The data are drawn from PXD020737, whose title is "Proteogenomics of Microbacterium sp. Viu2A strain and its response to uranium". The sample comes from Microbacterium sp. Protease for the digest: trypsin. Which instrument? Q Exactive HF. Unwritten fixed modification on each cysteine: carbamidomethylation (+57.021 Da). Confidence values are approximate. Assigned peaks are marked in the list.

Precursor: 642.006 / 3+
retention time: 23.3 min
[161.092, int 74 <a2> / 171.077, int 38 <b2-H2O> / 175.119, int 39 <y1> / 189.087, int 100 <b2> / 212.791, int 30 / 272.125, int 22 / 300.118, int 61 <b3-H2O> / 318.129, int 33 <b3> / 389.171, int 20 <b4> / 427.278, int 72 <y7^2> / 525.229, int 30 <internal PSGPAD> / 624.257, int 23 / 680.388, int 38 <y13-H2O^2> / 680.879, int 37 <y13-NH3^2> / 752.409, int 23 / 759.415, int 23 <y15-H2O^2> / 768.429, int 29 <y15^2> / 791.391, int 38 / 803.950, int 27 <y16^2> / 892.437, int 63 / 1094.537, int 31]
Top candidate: TSEASAPSGPADRRPVAVR (90%)
PTMs: none; Order taken from the database: T1-S2, S5-D12, R13-V18